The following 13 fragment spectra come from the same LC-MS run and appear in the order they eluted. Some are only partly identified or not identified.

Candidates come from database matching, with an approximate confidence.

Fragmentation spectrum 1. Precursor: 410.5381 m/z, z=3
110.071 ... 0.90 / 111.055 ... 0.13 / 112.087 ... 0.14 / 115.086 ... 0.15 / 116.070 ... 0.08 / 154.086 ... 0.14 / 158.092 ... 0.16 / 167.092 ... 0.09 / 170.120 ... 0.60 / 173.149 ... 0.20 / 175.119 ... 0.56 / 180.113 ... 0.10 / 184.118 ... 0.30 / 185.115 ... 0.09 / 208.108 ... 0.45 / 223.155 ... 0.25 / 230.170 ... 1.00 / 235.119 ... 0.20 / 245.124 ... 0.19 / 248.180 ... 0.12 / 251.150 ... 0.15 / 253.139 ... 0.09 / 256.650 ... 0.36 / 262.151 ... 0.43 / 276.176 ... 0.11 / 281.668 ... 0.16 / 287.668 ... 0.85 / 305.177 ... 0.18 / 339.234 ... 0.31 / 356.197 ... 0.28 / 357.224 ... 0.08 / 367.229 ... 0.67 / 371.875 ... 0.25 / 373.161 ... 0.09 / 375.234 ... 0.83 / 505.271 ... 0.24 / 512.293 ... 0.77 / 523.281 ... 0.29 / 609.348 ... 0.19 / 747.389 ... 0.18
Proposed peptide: (tmt)-HSS(ph)PHISR, 0.55; alternatively (tmt)-HS(ph)SPHISR, 0.40
Organism: Homo sapiens
Assigned peaks, assuming the first: imm(H) = 110.071; imm(R-NH3) = 112.087; y(1)-NH3 = 158.092; y(1) = 175.119; b(1)^2 = 184.118; internal-HI-CO = 223.155; cleaved tag = 230.170; internal-PH = 235.119; y(2)-NH3 = 245.124; internal-HI = 251.150; y(4)^2 = 256.650; y(2) = 262.151; y(5)^2 = 305.177; a(1) = 339.234; y(3)-H2O = 357.224; b(1) = 367.229; y(3) = 375.234; y(4) = 512.293; b(3)-H3PO4 = 523.281; y(5) = 609.348

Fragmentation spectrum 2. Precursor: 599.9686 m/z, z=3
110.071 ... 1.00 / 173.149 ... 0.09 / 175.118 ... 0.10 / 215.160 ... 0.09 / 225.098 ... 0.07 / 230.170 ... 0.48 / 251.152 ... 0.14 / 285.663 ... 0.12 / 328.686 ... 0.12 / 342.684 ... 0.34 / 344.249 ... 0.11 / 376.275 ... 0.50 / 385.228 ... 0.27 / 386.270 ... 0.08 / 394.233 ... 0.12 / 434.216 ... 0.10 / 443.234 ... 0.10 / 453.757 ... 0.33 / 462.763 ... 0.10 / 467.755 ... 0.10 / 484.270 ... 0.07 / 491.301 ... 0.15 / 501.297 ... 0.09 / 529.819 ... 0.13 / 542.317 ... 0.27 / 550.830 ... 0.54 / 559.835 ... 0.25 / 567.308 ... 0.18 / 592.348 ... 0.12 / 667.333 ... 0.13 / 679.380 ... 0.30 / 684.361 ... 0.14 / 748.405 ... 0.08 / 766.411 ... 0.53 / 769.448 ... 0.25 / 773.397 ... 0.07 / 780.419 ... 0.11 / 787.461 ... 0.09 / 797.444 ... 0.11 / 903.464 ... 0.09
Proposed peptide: (tmt)-RDS(ph)NLHSSTDK(tmt), 0.99
Chemical formula: C65[13C]8H123N20[15N]2O28P; Precursor error: +0.9 ppm; Organism: Homo sapiens
Assigned peaks: imm(H) = 110.071; internal-HS = 225.098; cleaved tag = 230.170; b(2)^2 = 251.152; b(3)-H3PO4^2 = 285.663; b(4)-H3PO4^2 = 342.684; y(1) = 376.275; b(1) = 386.270; y(6)-H2O^2 = 443.234; b(6)-H3PO4^2 = 467.755; b(2)-NH3 = 484.270; y(2) = 491.301; b(2) = 501.297; precursor-H3PO4^3 = 567.308; y(3) = 592.348; y(4) = 679.380; b(4)-H3PO4 = 684.361; y(5)-H2O = 748.405; y(5) = 766.411; b(5)-H3PO4 = 797.444; y(6) = 903.464

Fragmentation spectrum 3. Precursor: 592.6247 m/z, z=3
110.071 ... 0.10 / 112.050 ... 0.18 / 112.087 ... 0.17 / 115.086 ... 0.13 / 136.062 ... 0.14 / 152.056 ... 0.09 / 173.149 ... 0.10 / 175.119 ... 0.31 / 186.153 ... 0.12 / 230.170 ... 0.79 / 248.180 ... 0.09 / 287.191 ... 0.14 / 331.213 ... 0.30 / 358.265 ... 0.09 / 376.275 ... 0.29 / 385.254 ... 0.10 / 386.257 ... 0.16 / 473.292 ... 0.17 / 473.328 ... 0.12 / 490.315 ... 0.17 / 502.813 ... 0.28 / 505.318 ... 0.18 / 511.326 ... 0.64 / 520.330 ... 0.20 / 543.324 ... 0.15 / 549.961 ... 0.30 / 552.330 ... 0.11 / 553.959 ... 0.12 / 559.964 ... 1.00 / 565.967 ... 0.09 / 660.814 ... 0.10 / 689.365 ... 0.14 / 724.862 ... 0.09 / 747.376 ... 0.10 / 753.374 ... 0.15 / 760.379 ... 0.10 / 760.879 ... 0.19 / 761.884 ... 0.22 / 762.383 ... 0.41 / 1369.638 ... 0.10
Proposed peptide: (tmt)-GVSSESS(ph)GDREK(tmt), 0.45; alternatively (tmt)-GVSSES(ph)SGDREK(tmt), 0.45
Organism: Homo sapiens
Assigned peaks, assuming the first: imm(R-NH3) = 112.087; cleaved tag = 230.170; b(1) = 287.191; y(3)^2 = 331.213; a(2) = 358.265; y(1) = 376.275; b(2) = 386.257; b(3) = 473.292; y(2) = 505.318; precursor-H3PO4^3 = 559.964; b(5) = 689.365

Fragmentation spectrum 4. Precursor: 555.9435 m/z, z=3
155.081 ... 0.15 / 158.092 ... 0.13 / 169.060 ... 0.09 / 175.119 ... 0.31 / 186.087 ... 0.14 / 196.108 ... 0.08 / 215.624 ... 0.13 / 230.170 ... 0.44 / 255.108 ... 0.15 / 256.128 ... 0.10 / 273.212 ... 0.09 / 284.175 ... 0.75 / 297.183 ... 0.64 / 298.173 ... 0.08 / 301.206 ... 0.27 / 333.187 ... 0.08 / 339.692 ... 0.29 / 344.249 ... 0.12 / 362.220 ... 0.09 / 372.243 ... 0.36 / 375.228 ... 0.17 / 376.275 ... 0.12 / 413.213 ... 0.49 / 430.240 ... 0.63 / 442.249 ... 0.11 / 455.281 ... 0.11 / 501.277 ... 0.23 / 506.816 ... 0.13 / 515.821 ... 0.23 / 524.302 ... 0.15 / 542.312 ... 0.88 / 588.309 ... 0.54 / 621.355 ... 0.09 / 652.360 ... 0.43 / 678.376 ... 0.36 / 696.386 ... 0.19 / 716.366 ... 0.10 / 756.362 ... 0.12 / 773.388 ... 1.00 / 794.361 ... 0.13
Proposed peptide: (tmt)-AATS(ph)PGVGQSAPGTR, 0.75; alternatively (tmt)-AAT(ph)SPGVGQSAPGTR, 0.20
Organism: Homo sapiens
Assigned peaks, assuming the first: internal-PG = 155.081; y(1)-NH3 = 158.092; y(1) = 175.119; internal-GQ = 186.087; y(4)^2 = 215.624; cleaved tag = 230.170; internal-SAP = 256.128; a(1) = 273.212; b(1) = 301.206; y(3) = 333.187; a(2) = 344.249; b(2) = 372.243; y(4)-NH3 = 413.213; y(4) = 430.240; b(3)-H2O = 455.281; y(5) = 501.277; b(4)-H3PO4 = 542.312; y(6) = 588.309; b(6)-H3PO4 = 696.386; y(7) = 716.366; y(8)-NH3 = 756.362; y(8) = 773.388; b(6) = 794.361

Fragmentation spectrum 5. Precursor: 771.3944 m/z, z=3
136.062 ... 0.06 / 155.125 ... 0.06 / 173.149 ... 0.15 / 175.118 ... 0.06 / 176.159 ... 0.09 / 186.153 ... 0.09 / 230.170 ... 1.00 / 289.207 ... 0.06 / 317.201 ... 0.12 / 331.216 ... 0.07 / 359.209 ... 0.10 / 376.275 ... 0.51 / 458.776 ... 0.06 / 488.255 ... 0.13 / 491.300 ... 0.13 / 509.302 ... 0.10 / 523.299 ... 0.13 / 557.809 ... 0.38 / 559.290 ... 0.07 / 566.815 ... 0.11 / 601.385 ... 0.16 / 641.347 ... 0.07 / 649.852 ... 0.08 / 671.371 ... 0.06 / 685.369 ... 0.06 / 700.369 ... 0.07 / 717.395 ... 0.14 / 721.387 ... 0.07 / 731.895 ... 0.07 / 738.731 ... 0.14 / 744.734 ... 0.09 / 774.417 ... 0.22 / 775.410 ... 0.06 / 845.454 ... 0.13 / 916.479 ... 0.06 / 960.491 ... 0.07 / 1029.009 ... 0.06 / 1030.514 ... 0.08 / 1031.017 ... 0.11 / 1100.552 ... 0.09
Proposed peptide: (tmt)-EEAK(tmt)ES(ph)PSAAGPEDK(tmt), 0.95; alternatively (tmt)-EEAK(tmt)ESPS(ph)AAGPEDK(tmt), 0.05
Chemical formula: C87[13C]12H162N20[15N]3O37P; Precursor error: +2.6 ppm; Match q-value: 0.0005; Organism: Homo sapiens
Assigned peaks, assuming the first: cleaved tag = 230.170; a(1) = 331.216; b(1) = 359.209; y(1) = 376.275; b(4)^2 = 458.776; b(2) = 488.255; y(2) = 491.300; b(5)^2 = 523.299; b(6)-H3PO4^2 = 557.809; b(3) = 559.290; b(8)-H3PO4^2 = 649.852; b(9)-H3PO4^2 = 685.369; y(4)-NH3 = 700.369; y(4) = 717.395; precursor-H3PO4^3 = 738.731; y(5) = 774.417; y(6) = 845.454

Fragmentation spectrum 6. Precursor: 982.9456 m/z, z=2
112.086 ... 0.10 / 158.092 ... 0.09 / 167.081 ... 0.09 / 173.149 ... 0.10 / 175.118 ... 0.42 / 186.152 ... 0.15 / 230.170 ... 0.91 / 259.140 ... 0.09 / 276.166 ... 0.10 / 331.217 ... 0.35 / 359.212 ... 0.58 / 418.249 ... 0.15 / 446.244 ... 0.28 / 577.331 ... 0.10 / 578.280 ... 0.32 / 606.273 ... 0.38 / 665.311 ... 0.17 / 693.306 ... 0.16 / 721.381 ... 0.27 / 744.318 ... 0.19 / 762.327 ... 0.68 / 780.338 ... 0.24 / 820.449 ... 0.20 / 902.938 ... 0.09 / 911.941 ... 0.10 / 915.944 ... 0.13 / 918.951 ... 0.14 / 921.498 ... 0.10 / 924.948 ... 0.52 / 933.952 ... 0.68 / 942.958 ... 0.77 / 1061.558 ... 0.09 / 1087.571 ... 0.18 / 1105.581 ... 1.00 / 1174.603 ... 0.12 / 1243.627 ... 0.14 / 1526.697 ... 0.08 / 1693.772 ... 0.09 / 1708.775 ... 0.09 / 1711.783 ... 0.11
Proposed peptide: (tmt)-ESC(cam)SS(ph)PSTVGSSLTTR, 0.70; alternatively (tmt)-ESC(cam)SSPS(ph)TVGSSLTTR, 0.25
Organism: Homo sapiens
Assigned peaks, assuming the first: imm(R-NH3) = 112.086; y(1)-NH3 = 158.092; y(1) = 175.118; cleaved tag = 230.170; y(2)-NH3 = 259.140; y(2) = 276.166; a(1) = 331.217; b(1) = 359.212; a(2) = 418.249; b(2) = 446.244; y(5) = 577.331; a(3) = 578.280; b(3) = 606.273; a(4) = 665.311; b(4) = 693.306; y(7) = 721.381; b(5)-H3PO4 = 762.327; y(8) = 820.449; y(9) = 921.498; precursor-H3PO4^2 = 933.952; y(11)-H2O = 1087.571; y(11) = 1105.581; y(12)-H3PO4 = 1174.603

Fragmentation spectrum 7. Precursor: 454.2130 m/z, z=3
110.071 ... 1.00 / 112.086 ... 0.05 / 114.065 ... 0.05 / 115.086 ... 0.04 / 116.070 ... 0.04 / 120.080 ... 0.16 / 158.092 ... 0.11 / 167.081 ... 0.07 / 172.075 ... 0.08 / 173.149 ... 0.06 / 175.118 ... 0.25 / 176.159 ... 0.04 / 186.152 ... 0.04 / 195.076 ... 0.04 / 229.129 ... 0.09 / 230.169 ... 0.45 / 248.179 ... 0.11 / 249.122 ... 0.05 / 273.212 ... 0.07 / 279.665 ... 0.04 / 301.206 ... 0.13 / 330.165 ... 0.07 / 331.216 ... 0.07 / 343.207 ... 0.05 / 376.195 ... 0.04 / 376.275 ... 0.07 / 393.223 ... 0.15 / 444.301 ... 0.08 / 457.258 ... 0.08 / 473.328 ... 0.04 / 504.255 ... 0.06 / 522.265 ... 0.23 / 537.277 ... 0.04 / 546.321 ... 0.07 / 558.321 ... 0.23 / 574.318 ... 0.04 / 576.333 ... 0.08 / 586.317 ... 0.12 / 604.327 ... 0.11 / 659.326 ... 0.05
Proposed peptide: (tmt)-ASS(ph)FHEFAR, 0.65; alternatively (tmt)-AS(ph)SFHEFAR, 0.35
Organism: Homo sapiens
Assigned peaks, assuming the first: imm(H) = 110.071; imm(R-NH3) = 112.086; imm(F) = 120.080; y(1)-NH3 = 158.092; y(1) = 175.118; y(2)-NH3 = 229.129; cleaved tag = 230.169; a(1) = 273.212; b(1) = 301.206; y(5)^2 = 330.165; y(3)-NH3 = 376.195; y(3) = 393.223; b(3)-H3PO4 = 457.258; y(4)-H2O = 504.255; y(4) = 522.265; b(4)-H3PO4 = 604.327; y(5) = 659.326

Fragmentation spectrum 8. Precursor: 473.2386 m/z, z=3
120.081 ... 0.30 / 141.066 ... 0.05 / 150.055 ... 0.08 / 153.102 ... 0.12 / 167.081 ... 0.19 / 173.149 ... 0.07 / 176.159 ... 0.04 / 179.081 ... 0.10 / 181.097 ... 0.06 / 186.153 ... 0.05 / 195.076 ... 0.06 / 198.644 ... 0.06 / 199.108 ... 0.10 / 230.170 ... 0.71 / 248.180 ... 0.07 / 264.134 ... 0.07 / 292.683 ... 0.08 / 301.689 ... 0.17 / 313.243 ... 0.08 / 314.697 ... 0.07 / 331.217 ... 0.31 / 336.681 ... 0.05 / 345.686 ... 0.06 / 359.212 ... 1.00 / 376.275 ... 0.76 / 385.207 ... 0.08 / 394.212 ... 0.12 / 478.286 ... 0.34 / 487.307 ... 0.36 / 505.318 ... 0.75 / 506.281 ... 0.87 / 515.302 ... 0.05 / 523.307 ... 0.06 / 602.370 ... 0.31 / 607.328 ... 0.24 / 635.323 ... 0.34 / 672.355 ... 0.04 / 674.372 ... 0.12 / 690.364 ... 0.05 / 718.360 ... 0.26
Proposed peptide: (tmt)-EFET(ph)PEK(tmt), 0.99
Chemical formula: C55[13C]8H99N10[15N]2O22P; Precursor error: -0.3 ppm; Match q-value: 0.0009; Organism: Homo sapiens
Assigned peaks: imm(F) = 120.081; cleaved tag = 230.170; y(3)-H2O^2 = 292.683; y(3)^2 = 301.689; a(1) = 331.217; b(1) = 359.212; y(1) = 376.275; a(2) = 478.286; y(2)-H2O = 487.307; y(2) = 505.318; b(2) = 506.281; y(3) = 602.370; a(3) = 607.328; b(3) = 635.323; b(4)-H3PO4 = 718.360

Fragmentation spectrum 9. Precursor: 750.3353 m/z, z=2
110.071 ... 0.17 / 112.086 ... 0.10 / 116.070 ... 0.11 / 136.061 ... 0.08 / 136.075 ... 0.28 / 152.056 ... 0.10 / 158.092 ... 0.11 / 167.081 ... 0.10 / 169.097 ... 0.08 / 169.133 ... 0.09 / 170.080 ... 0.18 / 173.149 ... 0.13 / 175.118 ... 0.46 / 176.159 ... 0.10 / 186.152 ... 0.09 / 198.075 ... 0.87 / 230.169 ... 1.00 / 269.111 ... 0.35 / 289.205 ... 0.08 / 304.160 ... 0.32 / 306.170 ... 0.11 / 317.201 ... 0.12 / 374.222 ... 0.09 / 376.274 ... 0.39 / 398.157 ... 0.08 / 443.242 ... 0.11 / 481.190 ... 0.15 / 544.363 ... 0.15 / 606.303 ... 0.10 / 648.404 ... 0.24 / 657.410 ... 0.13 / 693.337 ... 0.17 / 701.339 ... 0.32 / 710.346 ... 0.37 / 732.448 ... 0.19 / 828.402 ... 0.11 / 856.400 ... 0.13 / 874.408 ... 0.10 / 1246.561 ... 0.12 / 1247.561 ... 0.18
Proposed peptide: (tmt)-SGS(ph)YSYLEER, 0.65; alternatively (tmt)-SGSYS(ph)YLEER, 0.35
Organism: Homo sapiens
Assigned peaks, assuming the first: imm(R-NH3) = 112.086; imm(Y) = 136.075; y(1)-NH3 = 158.092; y(1) = 175.118; cleaved tag = 230.169; a(1) = 289.205; y(2) = 304.160; b(1) = 317.201; b(2) = 374.222; b(3)-H3PO4 = 443.242; b(4)-H3PO4 = 606.303; b(5)-H3PO4 = 693.337; precursor-H3PO4^2 = 701.339; b(6)-H3PO4 = 856.400

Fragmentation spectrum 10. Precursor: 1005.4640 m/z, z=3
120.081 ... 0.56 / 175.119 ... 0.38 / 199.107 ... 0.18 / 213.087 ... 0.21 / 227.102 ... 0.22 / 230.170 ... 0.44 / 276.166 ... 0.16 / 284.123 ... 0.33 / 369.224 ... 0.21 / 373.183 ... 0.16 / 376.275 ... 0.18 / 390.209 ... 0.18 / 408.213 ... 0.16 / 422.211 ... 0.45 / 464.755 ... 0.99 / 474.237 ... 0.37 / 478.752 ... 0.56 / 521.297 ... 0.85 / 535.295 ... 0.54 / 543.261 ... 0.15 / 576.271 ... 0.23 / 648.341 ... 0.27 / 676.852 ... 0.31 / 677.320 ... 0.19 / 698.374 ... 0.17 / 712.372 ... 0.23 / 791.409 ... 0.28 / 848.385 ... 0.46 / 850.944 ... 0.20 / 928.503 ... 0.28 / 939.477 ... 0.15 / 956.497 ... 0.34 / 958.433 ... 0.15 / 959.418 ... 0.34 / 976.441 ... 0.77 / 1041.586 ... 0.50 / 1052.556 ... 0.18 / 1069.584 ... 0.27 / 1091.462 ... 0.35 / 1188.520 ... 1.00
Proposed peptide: (tmt)-EDSRGS(ph)LIPEGATGFPDQGNTGENTR, 0.60; alternatively (tmt)-EDS(ph)RGSLIPEGATGFPDQGNTGENTR, 0.35
Organism: Homo sapiens
Assigned peaks, assuming the first: imm(F) = 120.081; y(1) = 175.119; internal-PE-CO = 199.107; internal-PD = 213.087; internal-PE = 227.102; cleaved tag = 230.170; y(2) = 276.166; internal-PEG = 284.123; y(3)-NH3 = 373.183; y(3) = 390.209; b(6)-H3PO4^2 = 422.211; b(2) = 474.237; b(7)-H3PO4^2 = 478.752; b(8)-H3PO4^2 = 535.295; b(3)-H2O = 543.261; y(5) = 576.271; b(10)-H3PO4^2 = 648.341; b(11)-H3PO4^2 = 676.852; y(6) = 677.320; b(12)-H3PO4^2 = 712.372; b(14)-H3PO4^2 = 791.409; y(8) = 848.385; b(7)-H3PO4 = 956.497; y(9)-H2O = 958.433; y(9)-NH3 = 959.418; y(9) = 976.441; b(8)-H3PO4 = 1069.584; y(10) = 1091.462; y(11) = 1188.520

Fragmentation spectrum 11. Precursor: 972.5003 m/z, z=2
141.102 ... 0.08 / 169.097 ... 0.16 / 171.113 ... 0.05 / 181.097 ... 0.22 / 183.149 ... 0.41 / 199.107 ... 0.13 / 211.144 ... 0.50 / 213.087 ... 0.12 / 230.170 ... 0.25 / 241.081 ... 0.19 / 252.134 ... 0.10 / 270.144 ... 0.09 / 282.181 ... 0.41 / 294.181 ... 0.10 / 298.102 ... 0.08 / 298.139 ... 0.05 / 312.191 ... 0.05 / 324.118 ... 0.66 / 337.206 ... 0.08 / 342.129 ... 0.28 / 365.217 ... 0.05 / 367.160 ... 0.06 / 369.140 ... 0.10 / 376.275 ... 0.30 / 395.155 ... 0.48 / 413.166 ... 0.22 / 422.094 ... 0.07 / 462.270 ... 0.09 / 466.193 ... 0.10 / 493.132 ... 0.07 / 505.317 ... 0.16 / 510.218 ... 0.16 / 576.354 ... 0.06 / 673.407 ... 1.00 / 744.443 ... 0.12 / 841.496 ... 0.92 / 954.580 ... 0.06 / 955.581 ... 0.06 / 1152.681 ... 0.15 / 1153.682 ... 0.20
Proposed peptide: (ac)-S(ph)ETAPLAPTIPAPAEK(tmt), 0.95
Chemical formula: C81[13C]4H140N18[15N]O30P; Precursor error: +0.2 ppm; Organism: Homo sapiens
Assigned peaks: internal-AP-CO = 141.102; internal-AP = 169.097; internal-PT-CO = 171.113; internal-PT-H2O = 181.097; internal-PL-CO = 183.149; internal-PT = 199.107; internal-PL = 211.144; cleaved tag = 230.170; b(2)-H3PO4 = 241.081; internal-TAP-H2O = 252.134; internal-TAP = 270.144; internal-APL = 282.181; internal-PTI-H2O = 294.181; internal-PAE = 298.139; internal-PTI = 312.191; b(3)-H3PO4 = 342.129; y(1) = 376.275; b(4)-H3PO4 = 413.166; b(3)-H2O = 422.094; b(4)-H2O = 493.132; y(2) = 505.317; b(5)-H3PO4 = 510.218; y(3) = 576.354; y(4) = 673.407; y(5) = 744.443; y(6) = 841.496; y(7) = 954.580; y(7) M+1 = 955.581; y(9) = 1152.681; y(9) M+1 = 1153.682

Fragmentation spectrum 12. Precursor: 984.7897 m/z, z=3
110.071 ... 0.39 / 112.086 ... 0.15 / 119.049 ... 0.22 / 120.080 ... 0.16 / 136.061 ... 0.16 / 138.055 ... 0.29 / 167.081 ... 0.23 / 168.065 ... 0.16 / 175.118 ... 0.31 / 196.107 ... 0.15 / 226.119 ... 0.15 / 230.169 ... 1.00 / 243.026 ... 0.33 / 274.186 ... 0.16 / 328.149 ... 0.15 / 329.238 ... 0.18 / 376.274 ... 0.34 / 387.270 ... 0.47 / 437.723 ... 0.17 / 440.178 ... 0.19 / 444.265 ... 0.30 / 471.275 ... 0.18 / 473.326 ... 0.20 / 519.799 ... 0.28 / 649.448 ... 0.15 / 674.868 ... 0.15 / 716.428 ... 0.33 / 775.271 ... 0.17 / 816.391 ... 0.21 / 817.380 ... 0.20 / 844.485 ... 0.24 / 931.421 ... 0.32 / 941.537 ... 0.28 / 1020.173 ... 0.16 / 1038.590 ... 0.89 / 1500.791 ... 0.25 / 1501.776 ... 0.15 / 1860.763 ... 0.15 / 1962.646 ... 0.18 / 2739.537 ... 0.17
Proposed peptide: (tmt)-VDENENC(cam)SSLGS(ph)PSEPPQTLDLVR, 0.40; alternatively (tmt)-VDENENC(cam)S(ph)SLGSPSEPPQTLDLVR, 0.20; alternatively (tmt)-VDENENC(cam)SS(ph)LGSPSEPPQTLDLVR, 0.15; alternatively (tmt)-VDENENC(cam)SSLGSPS(ph)EPPQTLDLVR, 0.10
Organism: Homo sapiens
Assigned peaks, assuming the first: imm(R-NH3) = 112.086; y(1) = 175.118; cleaved tag = 230.169; y(2) = 274.186; b(1) = 329.238; y(3) = 387.270; b(2) = 444.265; y(8)^2 = 471.275; y(9)^2 = 519.799; y(6) = 716.428; b(5) = 816.391; y(7) = 844.485; y(8) = 941.537; y(9) = 1038.590

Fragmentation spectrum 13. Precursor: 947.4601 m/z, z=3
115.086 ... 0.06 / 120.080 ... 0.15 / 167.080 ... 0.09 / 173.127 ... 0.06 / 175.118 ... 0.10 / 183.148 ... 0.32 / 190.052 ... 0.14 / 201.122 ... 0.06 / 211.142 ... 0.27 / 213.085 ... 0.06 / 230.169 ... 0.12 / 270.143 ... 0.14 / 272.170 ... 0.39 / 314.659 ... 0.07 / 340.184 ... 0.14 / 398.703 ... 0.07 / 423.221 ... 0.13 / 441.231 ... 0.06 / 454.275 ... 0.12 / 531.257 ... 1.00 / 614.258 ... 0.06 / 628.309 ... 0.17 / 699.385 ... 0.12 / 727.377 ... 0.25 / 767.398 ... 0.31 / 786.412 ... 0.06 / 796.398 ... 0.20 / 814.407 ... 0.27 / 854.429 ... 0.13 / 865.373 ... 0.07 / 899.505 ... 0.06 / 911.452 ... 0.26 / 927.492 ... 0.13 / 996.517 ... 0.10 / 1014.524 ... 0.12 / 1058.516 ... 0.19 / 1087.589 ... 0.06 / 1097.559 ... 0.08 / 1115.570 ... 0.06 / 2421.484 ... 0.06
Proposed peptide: (tmt)-EGDPVSLSTPLETEFGSPSELS(ph)PR, 0.90
Chemical formula: C117[13C]4H192N28[15N]O47P; Precursor error: +7.6 ppm; Organism: Homo sapiens
Assigned peaks: imm(F) = 120.080; internal-SL-CO = 173.127; y(1) = 175.118; internal-PL-CO = 183.148; internal-SL = 201.122; internal-PL = 211.142; internal-DP = 213.085; cleaved tag = 230.169; y(2) = 272.170; internal-PLE = 340.184; internal-TPLE = 441.231; y(4)-H3PO4 = 454.275; b(3) = 531.257; b(4) = 628.309; a(5) = 699.385; b(5) = 727.377; y(7)-H3PO4 = 767.398; a(6) = 786.412; b(6)-H2O = 796.398; b(6) = 814.407; y(8)-H3PO4 = 854.429; y(7) = 865.373; y(9)-H3PO4 = 911.452; b(7) = 927.492; b(8)-H2O = 996.517; b(8) = 1014.524; y(10)-H3PO4 = 1058.516; b(9)-H2O = 1097.559; b(9) = 1115.570

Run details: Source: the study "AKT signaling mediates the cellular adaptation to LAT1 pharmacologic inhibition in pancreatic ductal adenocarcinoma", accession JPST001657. The sample analysed here came from Homo sapiens. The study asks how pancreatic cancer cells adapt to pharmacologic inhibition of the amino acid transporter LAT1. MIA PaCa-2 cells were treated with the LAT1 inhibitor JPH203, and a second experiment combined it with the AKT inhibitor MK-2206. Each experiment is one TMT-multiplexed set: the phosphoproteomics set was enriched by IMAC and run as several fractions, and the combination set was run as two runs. The digestion used trypsin. Mass spectrometer used: Q Exactive.